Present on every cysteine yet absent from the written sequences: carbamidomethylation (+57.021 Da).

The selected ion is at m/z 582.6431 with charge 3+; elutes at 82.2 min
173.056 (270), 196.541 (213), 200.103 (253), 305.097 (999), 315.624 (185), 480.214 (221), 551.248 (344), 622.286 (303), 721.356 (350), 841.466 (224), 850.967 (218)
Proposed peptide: DGSGVGAALIALVAAGM(ox)EK
Assignment confidence: very likely, 90%
Monoisotopic mass: 1744.9029 Da
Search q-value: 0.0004
Source protein: glucokinase (SMACR_01265, A0A8S8ZXR2)
Residues: 681-699
Species: Sordaria macrospora
Measured neutral mass: 1744.907 Da
Marked peaks: 173.06 (b2), 200.10 (internal GAA), 480.21 (y4), 551.25 (y5), 622.29 (y6), 721.36 (y7)

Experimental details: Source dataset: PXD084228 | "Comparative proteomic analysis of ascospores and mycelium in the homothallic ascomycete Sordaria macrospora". The sample derives from Sordaria macrospora. Sample conditions: genotype: wild type; medium: SWG medium. Protease used: trypsin. The instrument was Q Exactive HF, and the fragmentation method was HCD.